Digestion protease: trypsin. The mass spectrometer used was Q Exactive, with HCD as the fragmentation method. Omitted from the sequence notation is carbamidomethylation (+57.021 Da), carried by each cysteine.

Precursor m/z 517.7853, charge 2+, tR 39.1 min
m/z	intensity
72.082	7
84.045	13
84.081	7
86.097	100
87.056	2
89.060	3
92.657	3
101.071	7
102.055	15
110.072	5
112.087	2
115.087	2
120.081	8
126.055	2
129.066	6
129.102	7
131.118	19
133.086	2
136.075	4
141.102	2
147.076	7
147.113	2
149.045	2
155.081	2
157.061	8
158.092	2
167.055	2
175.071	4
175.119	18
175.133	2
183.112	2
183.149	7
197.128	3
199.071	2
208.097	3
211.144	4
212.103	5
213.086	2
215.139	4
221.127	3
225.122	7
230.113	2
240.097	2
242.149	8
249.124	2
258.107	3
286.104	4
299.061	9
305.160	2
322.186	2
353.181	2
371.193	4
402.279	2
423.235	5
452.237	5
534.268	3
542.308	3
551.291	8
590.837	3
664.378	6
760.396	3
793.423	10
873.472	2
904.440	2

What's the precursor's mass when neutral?
That works out to 1033.556 Da: (m/z − 1.00728) × 2.

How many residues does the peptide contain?
8 residues long.

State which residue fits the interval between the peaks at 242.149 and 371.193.
That is a gap of 129.044, so it matches glutamate (E) (residue mass 129.043).

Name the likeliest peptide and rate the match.
* IQEIQTFR (confidence 99%)

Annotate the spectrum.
{"y(1)": 175.12, "y(2)": 322.19, "y(3)": 423.24, "y(4)": 551.29, "y(5)": 664.38, "y(6)": 793.42, "b(2)": 242.15, "b(3)": 371.19, "y(1)-NH3": 158.09, "y(2)-NH3": 305.16, "y(4)-NH3": 534.27, "y(7)-H2O²⁺": 452.24, "b(2)-NH3": 225.12, "b(3)-H2O": 353.18, "int QT-H2O": 212.10, "int TF-CO": 221.13, "int QT": 230.11, "int QE-H2O": 240.10, "int TF": 249.12, "int QE": 258.11, "E-H2O immonium": 84.05, "L/I immonium": 86.10, "Q immonium": 101.07, "E immonium": 102.06, "R-NH3 immonium": 112.09, "F immonium": 120.08}

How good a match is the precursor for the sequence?
The computed m/z is 517.7851; the error is therefore +0.4 ppm.

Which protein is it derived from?
Adenylyl cyclase-associated protein 2 (CAP2, P40123), residues 114 to 121.

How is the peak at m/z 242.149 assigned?
The peak at m/z 242.149 comes from b(2), that is, the first 2 residues (IQ), charge 1+.

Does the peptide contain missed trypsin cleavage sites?
Missed sites: 0.